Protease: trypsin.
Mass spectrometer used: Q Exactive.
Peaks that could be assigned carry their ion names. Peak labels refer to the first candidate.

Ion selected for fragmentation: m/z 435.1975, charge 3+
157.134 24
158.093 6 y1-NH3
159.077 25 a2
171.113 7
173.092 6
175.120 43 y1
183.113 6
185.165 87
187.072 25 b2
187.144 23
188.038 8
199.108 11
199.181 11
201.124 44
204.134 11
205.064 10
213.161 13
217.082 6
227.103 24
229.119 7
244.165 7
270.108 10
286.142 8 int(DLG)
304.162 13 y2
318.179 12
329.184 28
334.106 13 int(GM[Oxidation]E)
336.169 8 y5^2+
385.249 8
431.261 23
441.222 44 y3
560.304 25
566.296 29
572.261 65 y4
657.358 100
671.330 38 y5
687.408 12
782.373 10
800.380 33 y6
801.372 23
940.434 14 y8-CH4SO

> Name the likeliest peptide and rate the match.
#1 ADLGM[Oxidation]EVMHER [high]

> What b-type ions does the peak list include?
b2.